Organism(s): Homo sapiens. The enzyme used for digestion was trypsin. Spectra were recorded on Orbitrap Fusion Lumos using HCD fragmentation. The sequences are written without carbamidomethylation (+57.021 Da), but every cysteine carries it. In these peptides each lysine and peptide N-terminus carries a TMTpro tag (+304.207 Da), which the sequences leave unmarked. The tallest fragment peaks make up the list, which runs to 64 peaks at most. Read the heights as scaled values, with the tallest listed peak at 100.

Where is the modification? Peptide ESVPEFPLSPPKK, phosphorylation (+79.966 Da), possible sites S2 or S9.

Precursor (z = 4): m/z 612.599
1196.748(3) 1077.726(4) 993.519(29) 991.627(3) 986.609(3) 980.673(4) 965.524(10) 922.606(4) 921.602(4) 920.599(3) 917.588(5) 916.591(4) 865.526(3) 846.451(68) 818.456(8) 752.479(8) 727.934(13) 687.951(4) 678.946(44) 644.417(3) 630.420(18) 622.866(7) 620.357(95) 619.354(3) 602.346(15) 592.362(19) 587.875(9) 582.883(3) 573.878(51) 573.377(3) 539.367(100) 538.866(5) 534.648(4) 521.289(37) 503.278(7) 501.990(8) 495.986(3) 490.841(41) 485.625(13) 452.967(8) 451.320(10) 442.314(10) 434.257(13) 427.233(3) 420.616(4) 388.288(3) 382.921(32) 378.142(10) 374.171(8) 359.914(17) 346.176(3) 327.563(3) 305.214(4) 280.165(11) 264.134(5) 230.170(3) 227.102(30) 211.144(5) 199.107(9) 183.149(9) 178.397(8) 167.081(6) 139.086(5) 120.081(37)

ESVPEFPLS[Phospho]PPKK, modified at S9. b2 at 521.289, b3 at 620.357 and b5 at 846.451 can be matched with the modification on S9, but not with it on S2.

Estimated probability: 99%
Annotation:
m/z 451.320: y1
m/z 442.314: y2++
m/z 980.673: y3
m/z 490.841: y3++
m/z 327.563: y3+++
m/z 1077.726: y4
m/z 539.367: y4++
m/z 359.914: y4+++
m/z 622.866: y5++
m/z 727.934: y7++
m/z 485.625: y7+++
m/z 534.648: y8+++
m/z 434.257: b1
m/z 521.289: b2
m/z 620.357: b3
m/z 846.451: b5
m/z 993.519: b6
m/z 573.878: y5-H3PO4++
m/z 630.420: y6-H3PO4++
m/z 678.946: y7-H3PO4++
m/z 752.479: y8-H3PO4++
m/z 865.526: y10-H3PO4++
m/z 503.278: b2-H2O
m/z 602.346: b3-H2O
m/z 592.362: a3
m/z 818.456: a5
m/z 965.524: a6
m/z 183.149: internal PL-CO
m/z 199.107: internal PE-CO
m/z 211.144: internal PL
m/z 227.102: internal PE
m/z 374.171: internal PEF
m/z 378.142: internal PLS[Phospho]
m/z 120.081: immonium F
m/z 305.214: tag ion